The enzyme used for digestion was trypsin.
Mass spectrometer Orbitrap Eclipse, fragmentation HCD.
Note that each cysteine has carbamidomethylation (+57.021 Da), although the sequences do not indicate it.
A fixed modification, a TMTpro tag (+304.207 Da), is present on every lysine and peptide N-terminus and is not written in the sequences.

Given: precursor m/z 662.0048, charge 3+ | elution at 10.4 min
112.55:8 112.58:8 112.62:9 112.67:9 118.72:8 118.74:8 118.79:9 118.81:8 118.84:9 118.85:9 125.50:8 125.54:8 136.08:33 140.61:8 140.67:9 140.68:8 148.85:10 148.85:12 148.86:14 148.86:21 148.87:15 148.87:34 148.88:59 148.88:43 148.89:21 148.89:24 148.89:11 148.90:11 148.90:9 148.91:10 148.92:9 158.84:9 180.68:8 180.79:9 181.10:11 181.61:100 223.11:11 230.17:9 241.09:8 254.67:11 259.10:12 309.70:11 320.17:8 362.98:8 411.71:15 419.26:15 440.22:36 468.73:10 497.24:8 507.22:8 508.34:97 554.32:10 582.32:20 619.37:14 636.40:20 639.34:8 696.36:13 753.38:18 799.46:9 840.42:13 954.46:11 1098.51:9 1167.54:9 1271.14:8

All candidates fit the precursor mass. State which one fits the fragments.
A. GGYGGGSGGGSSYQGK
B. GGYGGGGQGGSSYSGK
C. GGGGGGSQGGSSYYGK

Pick A, GGYGGGSGGGSSYQGK. Ion matches (b and y): 12 for A, 7 for B and 3 for C.

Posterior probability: 99%
Peak assignments: y2 508.34, immonium Y 136.08, b3 582.32, y3 636.40, b6 753.38, b2 419.26, y3-17 619.37, b7 840.42, b5 696.36, internal-GGGS 259.10, y2^2 254.67, b9 954.46, a3 554.32, y4 799.46, b12-18 1167.54, b11 1098.51, b4 639.34